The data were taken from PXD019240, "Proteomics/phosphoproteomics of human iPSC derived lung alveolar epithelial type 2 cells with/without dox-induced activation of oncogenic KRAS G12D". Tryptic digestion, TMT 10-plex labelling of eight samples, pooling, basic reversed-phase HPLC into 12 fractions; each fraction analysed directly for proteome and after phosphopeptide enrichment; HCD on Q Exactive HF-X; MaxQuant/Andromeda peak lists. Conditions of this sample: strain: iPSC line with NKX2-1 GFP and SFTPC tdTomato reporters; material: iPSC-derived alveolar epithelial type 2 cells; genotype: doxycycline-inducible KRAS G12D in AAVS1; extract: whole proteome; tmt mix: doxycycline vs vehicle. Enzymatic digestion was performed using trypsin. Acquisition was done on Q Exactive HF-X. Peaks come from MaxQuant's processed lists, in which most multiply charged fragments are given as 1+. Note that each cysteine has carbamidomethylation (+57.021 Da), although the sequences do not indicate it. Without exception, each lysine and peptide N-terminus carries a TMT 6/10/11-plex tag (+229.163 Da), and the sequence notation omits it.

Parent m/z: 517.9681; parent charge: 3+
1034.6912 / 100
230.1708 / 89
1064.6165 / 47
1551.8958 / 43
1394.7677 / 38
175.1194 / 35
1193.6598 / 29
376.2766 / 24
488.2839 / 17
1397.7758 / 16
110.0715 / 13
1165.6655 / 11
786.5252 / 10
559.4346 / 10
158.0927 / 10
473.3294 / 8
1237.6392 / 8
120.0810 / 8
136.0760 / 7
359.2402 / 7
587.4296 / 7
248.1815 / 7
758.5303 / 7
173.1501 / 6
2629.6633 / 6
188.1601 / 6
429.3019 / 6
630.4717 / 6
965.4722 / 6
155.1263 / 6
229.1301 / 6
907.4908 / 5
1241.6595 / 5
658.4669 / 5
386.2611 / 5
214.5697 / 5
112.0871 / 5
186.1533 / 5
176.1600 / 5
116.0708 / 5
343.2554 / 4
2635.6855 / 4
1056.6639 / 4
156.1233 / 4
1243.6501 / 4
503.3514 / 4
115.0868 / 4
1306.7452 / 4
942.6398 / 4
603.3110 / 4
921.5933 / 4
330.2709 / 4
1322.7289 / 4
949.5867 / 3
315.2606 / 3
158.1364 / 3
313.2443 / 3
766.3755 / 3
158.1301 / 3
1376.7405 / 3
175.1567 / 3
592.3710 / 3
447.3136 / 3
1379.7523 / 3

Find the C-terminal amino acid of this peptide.
Arginine, R.

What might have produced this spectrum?
AKNYEEALR
Estimated confidence: strong, 90%
Lower-ranked matches: none in contention

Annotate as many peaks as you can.
112.09 R-NH3 immonium, 136.08 Y immonium, 158.09 y1-NH3, 175.12 y1, 230.17 intact tag, 359.24 y3, 488.28 y4, 630.47 a2, 658.47 b2, 1064.62 b5, 1165.67 a6, 1193.66 b6, 1551.90 precursor

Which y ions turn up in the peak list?
y1, y3 and y4.

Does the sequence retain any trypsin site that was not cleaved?
The enzyme failed to cut after K2, giving a count of 1.

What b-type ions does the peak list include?
b2, b5 and b6.

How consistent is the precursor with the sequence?
Computed m/z 517.9680, giving +0.2 ppm error.